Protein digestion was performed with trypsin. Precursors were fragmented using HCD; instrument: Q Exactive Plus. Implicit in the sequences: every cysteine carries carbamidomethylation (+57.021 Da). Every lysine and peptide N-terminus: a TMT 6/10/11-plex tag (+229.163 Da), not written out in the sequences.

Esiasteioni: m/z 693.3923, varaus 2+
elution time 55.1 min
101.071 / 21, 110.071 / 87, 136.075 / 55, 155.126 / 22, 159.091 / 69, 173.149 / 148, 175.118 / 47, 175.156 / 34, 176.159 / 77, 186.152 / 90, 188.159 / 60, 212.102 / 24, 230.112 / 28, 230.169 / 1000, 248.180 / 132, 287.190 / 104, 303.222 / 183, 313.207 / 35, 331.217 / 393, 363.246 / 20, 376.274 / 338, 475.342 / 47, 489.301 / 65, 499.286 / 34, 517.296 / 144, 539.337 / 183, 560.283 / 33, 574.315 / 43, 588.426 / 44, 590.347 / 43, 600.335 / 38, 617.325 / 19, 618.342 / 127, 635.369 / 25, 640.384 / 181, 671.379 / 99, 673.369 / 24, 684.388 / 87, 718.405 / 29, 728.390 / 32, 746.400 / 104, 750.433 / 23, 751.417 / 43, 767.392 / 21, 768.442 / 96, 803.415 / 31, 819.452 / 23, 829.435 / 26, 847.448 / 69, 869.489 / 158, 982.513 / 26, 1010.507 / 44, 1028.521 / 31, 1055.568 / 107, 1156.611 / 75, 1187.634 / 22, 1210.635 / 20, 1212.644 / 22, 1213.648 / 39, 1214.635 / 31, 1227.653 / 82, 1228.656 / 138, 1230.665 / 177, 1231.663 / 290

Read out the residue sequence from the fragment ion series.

Charge 2+ and m/z 693.3923 put the neutral mass of the precursor at 1384.770 Da.

y-ion ladder, read starting at the C-terminus, from H2O plus a proton (19.018):
y1 376.274: +357.256 = K(+229.16)
y2 539.337: +163.063 = Y
y3 640.384: +101.047 = T
y4 768.442: +128.058 = Q
y5 869.489: +101.047 = T
y6 1055.568: +186.079 = W
Last y -> MH+ (whole peptide): 330.21 = T with the terminal +229.16

b series read N-terminus first; origin at a proton (1.007):
b1 331.217: +330.210 = T with the terminal +229.16
b2 517.296: +186.079 = W
b3 618.342: +101.046 = T
b4 746.400: +128.058 = Q
b5 847.448: +101.048 = T
b6 1010.507: +163.059 = Y
Beyond the last b ion, up to the whole peptide (MH+, less water): 357.26 = K(+229.16)

So the match is TWTQTYK, and its mass works out to 1384.776 Da.

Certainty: 99%
Ions assigned: y1 = 376.27 | y2 = 539.34 | y3 = 640.38 | y4 = 768.44 | y5 = 869.49 | y6 = 1055.57 | b1 = 331.22 | b2 = 517.30 | b3 = 618.34 | b4 = 746.40 | b5 = 847.45 | b6 = 1010.51 | y4-H2O = 750.43 | y4-NH3 = 751.42 | b2-H2O = 499.29 | b3-H2O = 600.34 | b4-H2O = 728.39 | b5-H2O = 829.44 | a1 = 303.22 | a2 = 489.30 | a3 = 590.35 | a4 = 718.41 | a5 = 819.45 | a6 = 982.51 | precursor-H2O++ = 684.39 | TQ-H2O internal = 212.10 | TQ internal = 230.11 | imm(Q) = 101.07 | imm(Y) = 136.08 | imm(W) = 159.09 | tag ion = 230.17